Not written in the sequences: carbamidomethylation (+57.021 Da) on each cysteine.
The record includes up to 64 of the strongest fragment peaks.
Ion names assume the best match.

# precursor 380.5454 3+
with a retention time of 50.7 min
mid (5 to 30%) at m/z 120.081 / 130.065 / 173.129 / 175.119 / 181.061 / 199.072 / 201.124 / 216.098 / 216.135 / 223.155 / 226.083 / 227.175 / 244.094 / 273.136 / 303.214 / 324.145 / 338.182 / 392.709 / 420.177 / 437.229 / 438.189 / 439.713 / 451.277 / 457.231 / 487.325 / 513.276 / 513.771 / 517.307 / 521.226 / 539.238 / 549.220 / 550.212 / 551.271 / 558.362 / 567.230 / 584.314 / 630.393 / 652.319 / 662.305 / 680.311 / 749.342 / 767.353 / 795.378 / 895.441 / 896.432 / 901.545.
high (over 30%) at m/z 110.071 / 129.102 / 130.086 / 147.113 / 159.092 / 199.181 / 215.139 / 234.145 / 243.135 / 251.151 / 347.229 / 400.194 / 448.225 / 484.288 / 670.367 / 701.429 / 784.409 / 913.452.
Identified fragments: immonium H at 110.07 | y1-H2O at 129.10 | y1-NH3 at 130.09 | y1 at 147.11 | immonium W at 159.09 | int LS-CO at 173.13 | a2 at 199.18 | int LS at 201.12 | int IE-CO at 215.14 | int EN-CO at 216.10 | y2-H2O at 216.14 | int HL-CO at 223.16 | int EN-H2O at 226.08 | b2 at 227.18 | y2 at 234.15 | int IE at 243.14 | int EN at 244.09 | int HL at 251.15 | int WH at 324.15 | int HLS at 338.18 | y3 at 347.23 | y6++ at 392.71 | int WHL at 437.23 | int NWH at 438.19 | y7-H2O++ at 448.23 | y7++ at 457.23 | y4 at 484.29 | y8++ at 513.77 | int NWHL at 551.27 | int ENWH at 567.23 | y5 at 670.37 | y6 at 784.41 | y7-H2O at 895.44 | y7-NH3 at 896.43 | y7 at 913.45
Best hit: IIENWHLSK 99%
Modifications: none | Formula: C53H82N14O14 | Calculated monoisotopic mass: 1138.6135 Da | Bond coverage: 8 of 8 | Protein: Bifunctional protein GlmU (glmU, A0A857DGH1) | Position in protein: 443-451 | Taxon: Dehalobacter restrictus | Neutral mass: 1138.614 Da | Residues the ladder does not order: none

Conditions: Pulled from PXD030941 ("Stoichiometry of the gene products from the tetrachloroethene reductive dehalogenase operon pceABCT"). The biological material was derived from Dehalobacter restrictus. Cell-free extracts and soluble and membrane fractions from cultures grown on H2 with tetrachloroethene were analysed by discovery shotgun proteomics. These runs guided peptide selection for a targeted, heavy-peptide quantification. The sample was digested using trypsin. Precursors were fragmented using HCD; instrument: Orbitrap Exploris 480.